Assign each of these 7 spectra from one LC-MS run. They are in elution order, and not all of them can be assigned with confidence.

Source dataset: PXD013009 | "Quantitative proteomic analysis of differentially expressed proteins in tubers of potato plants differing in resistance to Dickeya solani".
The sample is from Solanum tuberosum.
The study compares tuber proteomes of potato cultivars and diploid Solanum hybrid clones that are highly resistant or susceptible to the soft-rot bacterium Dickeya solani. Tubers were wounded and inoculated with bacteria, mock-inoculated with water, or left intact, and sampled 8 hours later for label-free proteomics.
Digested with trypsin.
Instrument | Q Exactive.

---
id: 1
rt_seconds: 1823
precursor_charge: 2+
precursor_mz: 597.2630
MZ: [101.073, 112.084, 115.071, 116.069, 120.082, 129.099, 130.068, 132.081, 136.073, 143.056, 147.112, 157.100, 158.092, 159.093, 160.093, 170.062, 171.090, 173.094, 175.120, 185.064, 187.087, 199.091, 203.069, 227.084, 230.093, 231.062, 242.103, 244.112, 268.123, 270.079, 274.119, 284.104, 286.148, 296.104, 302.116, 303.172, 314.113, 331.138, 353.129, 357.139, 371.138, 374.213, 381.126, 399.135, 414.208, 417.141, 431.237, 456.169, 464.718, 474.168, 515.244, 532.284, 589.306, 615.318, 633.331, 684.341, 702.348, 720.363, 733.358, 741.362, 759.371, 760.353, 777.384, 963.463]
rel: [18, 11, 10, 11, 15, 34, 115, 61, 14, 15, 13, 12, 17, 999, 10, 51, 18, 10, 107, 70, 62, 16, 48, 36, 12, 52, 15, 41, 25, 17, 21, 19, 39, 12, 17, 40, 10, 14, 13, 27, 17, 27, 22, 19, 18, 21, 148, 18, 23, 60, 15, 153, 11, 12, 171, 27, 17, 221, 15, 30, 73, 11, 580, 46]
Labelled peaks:
* 175.12 = y_1 +R
* 374.21 = y_3 +AQ
* 431.24 = y_4 +G
* 532.28 = y_5 +T
* 633.33 = y_6 +T
* 720.36 = y_7 +S
* 777.38 = y_8 +G
* 963.46 = y_9 +W
* 231.06 = b_2 +DD
* 417.14 = b_3 +W
* 158.09 = y_1-17
* 286.15 = y_2-17
* 414.21 = y_4-17
* 615.32 = y_6-18
* 702.35 = y_7-18
* 759.37 = y_8-18
* 760.35 = y_8-17
* 203.07 = a_2
* 331.14 = internal WGS
* 159.09 = imm W
ID: DDWGSTTGAQR [firm, 99%]
Cleavages seen: 8 of 10

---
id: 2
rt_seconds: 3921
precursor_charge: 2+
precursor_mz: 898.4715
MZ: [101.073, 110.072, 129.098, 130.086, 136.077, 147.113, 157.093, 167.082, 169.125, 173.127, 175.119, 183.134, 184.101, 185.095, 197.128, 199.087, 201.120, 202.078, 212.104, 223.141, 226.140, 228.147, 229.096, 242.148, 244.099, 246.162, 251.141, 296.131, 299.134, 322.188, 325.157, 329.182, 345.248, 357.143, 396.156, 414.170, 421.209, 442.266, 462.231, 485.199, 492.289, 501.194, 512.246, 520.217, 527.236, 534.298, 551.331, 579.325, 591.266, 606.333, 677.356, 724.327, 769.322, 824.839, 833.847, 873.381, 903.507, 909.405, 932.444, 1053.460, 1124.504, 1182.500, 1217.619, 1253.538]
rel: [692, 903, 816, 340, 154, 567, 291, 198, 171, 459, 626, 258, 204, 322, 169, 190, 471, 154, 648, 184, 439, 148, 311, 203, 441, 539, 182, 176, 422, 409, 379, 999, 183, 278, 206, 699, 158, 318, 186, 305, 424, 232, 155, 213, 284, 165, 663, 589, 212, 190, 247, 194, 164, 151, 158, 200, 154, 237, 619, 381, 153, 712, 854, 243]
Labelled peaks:
* 147.11 = y_1 +K
* 345.25 = y_3 +VV
* 1217.62 = y_11
* 201.12 = b_2 +SL
* 329.18 = b_3 +Q
* 442.27 = b_4 +L
* 579.33 = b_5 +H
* 903.51 = b_8 +PVQ
* 130.09 = y_1-17
* 173.13 = a_2
* 551.33 = a_5
* 110.07 = imm H
ID: SLQLHPVQMNSTDVVK [good, 90%]
Cleavages seen: 7 of 15

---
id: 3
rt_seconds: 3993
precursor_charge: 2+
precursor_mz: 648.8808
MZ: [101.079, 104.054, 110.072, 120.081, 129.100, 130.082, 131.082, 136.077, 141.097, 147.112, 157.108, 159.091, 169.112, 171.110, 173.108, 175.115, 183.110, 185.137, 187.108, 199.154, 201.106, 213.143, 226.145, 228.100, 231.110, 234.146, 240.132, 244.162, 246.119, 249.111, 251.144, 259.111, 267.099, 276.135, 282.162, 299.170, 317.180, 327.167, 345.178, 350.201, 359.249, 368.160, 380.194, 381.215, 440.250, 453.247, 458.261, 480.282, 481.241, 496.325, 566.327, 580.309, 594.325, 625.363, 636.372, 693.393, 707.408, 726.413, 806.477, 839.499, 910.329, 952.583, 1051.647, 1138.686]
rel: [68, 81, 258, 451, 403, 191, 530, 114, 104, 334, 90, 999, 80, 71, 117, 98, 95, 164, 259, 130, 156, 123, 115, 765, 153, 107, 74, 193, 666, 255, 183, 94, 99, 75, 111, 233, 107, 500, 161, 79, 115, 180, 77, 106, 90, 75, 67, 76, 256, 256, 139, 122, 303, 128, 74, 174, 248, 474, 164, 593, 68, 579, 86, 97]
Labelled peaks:
* 147.11 = y_1 +K
* 496.33 = y_4 +HLV
* 625.36 = y_5 +E
* 726.41 = y_6 +T
* 839.50 = y_7 +L
* 952.58 = y_8 +L
* 1051.65 = y_9 +V
* 1138.69 = y_10 +S
* 345.18 = b_4
* 458.26 = b_5 +L
* 228.10 = b_3-18
* 327.17 = b_4-18
* 440.25 = b_5-18
* 131.08 = a_2
* 317.18 = a_4
* 368.16 = internal TEH
* 380.19 = internal EHL
* 481.24 = internal LTEH
* 110.07 = imm H
ID: SASVLLTEHLVK [firm, 99%]
Cleavages seen: 8 of 11

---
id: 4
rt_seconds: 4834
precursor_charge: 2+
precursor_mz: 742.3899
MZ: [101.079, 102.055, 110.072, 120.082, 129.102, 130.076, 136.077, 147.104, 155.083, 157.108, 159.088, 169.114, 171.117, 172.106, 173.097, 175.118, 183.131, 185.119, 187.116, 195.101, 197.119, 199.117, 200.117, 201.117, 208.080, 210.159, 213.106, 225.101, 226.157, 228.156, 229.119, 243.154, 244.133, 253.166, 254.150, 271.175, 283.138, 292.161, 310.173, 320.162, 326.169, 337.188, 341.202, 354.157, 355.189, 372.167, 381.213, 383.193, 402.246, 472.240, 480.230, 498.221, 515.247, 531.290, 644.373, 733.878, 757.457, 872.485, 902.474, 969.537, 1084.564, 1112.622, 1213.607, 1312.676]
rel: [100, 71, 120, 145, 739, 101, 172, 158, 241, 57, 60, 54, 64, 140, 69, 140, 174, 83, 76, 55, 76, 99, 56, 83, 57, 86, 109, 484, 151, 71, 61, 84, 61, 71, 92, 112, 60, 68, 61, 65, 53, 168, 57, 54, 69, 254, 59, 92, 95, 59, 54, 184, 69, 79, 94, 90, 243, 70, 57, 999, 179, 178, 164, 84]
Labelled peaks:
* 902.47 = y_9
* 1112.62 = y_11 +PL
* 225.10 = b_2 +SH
* 372.17 = b_3 +F
* 129.10 = y_1-18
* 354.16 = b_3-18
* 733.88 = precursor-17^2+
* 110.07 = imm H
* 120.08 = imm F
ID: SHFPLGPVWSATGK [tentative, 60%]; none of these [tentative, 40%]

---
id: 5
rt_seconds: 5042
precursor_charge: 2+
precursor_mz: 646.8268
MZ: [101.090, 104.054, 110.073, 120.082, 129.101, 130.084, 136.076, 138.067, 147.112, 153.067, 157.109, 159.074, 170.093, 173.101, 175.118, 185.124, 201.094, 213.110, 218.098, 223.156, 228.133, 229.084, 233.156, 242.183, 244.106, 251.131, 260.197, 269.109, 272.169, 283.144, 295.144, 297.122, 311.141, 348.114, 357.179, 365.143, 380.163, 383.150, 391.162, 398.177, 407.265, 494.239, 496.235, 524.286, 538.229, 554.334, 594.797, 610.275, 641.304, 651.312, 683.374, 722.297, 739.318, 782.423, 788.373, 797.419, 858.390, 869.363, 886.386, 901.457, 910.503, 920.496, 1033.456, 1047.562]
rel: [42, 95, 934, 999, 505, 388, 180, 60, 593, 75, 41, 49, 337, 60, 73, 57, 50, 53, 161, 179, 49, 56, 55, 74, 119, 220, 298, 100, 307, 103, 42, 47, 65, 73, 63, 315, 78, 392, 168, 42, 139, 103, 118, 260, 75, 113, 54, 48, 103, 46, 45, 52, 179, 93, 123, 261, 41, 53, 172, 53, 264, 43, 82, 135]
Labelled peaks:
* 147.11 = y_1 +K
* 260.20 = y_2 +L
* 407.27 = y_3 +F
* 554.33 = y_4 +F
* 683.37 = y_5 +E
* 797.42 = y_6 +N
* 910.50 = y_7 +I
* 1047.56 = y_8 +H
* 524.29 = y_8^2+
* 383.15 = b_3 +NMH
* 496.24 = b_4 +I
* 610.28 = b_5 +N
* 739.32 = b_6 +E
* 886.39 = b_7 +F
* 1033.46 = b_8 +F
* 129.10 = y_1-18
* 130.08 = y_1-17
* 365.14 = b_3-18
* 722.30 = b_6-17
* 869.36 = b_7-17
* 218.10 = a_2
* 858.39 = a_7
* 228.13 = internal IN
* 269.11 = internal MH
* 295.14 = internal FF
* 357.18 = internal INE
* 391.16 = internal NEF
* 494.24 = internal HINE
* 538.23 = internal NEFF
* 104.05 = imm M
* 110.07 = imm H
* 120.08 = imm F
ID: NMHINEFFLK [firm, 99%]
Cleavages seen: 8 of 9

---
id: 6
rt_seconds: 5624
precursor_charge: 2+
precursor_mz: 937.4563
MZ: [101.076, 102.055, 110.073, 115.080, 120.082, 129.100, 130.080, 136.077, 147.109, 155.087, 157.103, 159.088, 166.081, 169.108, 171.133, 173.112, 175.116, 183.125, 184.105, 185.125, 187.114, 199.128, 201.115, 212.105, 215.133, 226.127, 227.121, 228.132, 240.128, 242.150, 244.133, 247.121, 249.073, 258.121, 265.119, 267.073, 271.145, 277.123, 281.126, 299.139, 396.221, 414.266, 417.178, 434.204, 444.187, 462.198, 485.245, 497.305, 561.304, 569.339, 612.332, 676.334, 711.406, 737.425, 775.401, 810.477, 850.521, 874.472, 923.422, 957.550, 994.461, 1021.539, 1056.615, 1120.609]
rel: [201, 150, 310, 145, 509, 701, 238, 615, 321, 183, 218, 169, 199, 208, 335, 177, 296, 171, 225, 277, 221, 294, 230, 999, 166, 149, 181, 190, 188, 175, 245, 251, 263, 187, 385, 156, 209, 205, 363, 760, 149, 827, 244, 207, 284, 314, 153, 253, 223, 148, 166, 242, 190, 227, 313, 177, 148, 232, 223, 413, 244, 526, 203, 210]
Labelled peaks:
* 561.30 = y_5
* 676.33 = y_6 +D
* 775.40 = y_7 +V
* 874.47 = y_8 +V
* 1021.54 = y_9 +F
* 1120.61 = y_10 +V
* 497.31 = y_5-64
* 612.33 = y_6-64
* 711.41 = y_7-64
* 810.48 = y_8-64
* 1056.62 = y_10-64
* 102.06 = a_1
* 265.12 = a_2
* 462.20 = internal YPNS
* 120.08 = imm F
* 136.08 = imm Y
ID: EYPNSYVFVVDM[+15.9949]PGLK [good, 90%]
Cleavages seen: 6 of 15

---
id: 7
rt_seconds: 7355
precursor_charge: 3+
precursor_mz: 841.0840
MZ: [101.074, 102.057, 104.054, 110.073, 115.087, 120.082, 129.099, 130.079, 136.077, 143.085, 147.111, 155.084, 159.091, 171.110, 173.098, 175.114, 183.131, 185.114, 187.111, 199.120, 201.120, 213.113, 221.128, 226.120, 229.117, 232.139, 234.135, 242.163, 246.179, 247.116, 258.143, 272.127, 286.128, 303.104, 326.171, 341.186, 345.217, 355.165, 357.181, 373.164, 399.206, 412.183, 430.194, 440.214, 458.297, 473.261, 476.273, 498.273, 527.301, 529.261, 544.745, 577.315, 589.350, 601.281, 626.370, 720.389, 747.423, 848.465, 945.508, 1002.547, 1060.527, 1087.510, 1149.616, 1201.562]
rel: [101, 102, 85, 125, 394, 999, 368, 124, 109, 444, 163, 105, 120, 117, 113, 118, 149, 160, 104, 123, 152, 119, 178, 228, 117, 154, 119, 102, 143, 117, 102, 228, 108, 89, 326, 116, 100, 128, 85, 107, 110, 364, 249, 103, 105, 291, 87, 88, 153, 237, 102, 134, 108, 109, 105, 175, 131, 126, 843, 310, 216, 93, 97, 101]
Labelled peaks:
* 232.14 = y_2 +GR
* 589.35 = y_5 +MLI
* 720.39 = y_6 +M
* 945.51 = y_8 +PQ
* 473.26 = y_8^2+
* 1060.53 = y_9 +D
* 1087.51 = b_10
* 1201.56 = b_11 +N
* 601.28 = b_11^2+
* 326.17 = internal IDP
* 104.05 = imm M
* 110.07 = imm H
* 120.08 = imm F
* 136.08 = imm Y
ID: IPTAHYEFGANFIDPQMMLIGR [good, 90%]
Cleavages seen: 7 of 21